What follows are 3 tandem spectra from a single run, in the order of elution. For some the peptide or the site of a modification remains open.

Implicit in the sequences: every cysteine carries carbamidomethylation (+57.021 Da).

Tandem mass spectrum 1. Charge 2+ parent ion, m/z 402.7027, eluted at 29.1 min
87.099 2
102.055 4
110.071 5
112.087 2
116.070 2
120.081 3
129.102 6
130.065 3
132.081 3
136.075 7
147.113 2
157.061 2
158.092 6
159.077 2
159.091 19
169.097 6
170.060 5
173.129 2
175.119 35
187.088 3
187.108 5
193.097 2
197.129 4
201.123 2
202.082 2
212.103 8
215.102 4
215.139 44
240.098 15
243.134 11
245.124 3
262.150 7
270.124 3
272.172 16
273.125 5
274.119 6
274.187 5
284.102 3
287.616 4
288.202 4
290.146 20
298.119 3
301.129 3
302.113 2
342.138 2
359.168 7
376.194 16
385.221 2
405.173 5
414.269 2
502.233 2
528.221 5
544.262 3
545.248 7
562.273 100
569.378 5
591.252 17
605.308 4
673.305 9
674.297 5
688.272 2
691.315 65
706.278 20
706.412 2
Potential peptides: no reliable match

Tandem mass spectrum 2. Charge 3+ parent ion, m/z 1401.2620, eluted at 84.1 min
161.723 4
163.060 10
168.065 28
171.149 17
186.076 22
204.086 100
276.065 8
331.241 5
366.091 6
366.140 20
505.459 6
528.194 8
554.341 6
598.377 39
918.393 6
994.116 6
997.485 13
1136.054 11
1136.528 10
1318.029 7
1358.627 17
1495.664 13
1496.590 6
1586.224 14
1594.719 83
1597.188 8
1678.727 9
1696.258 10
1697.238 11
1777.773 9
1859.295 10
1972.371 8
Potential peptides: unassigned

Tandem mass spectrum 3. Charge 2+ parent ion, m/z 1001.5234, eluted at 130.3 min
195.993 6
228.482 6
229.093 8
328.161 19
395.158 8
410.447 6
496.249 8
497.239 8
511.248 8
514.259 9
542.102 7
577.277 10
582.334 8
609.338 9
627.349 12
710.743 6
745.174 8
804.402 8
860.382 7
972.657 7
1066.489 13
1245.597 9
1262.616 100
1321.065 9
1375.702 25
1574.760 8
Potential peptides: no peptide assigned

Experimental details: Organism: Homo sapiens. The sample: material: retinal pigment epithelium, organelle-enriched fraction; clinical group: early AMD (Minnesota Grading System stage 2). Digestion of the proteins employed trypsin. The peptides were measured on Orbitrap Fusion Lumos.